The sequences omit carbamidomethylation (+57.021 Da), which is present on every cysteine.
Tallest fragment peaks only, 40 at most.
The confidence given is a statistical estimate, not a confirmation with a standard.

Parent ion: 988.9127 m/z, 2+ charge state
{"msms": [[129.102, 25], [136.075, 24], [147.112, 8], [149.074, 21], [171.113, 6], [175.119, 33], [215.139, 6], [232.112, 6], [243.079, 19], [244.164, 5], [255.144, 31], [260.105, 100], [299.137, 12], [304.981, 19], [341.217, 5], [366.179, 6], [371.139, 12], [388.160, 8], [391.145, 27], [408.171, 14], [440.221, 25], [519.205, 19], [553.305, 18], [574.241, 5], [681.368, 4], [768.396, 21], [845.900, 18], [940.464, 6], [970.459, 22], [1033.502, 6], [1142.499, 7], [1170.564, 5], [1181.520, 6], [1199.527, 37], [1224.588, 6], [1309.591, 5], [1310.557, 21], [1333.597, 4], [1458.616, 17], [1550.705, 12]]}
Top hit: MQMQMQGGDSDSGALGQHV
Reliability: 0.99
Mods: none; Chemical formula: C77H125N25O30S3; Bonds covered: 11 of 18; Precursor neutral mass: 1975.811 Da; Termini: one end was not made by the enzyme; Stretches of unproven order: M1-Q2, M5-Q6, G8-D9, S10-D11, G13-A14, G16-Q17, H18-V19
Annotated peaks:
255.144: y2
440.221: y4
553.305: y5
681.368: y7
768.396: y8
970.459: y10
1142.499: y12
1199.527: y13
1458.616: y15
260.105: b2
391.145: b3
519.205: b4
366.179: y3-NH3
1181.520: y13-H2O
1309.591: y14-H2O
1310.557: y14-NH3
243.079: b2-NH3
232.112: a2
171.113: internal LG
388.160: internal QMQ

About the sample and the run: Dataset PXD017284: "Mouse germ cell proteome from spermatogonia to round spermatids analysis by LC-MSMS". Sample from Mus musculus. Experimental condition: material: male germ cells; time: round spermatids; fraction: fraction 1. Digestion enzyme: trypsin. Fragmentation was carried out by HCD, with Q Exactive HF as the instrument.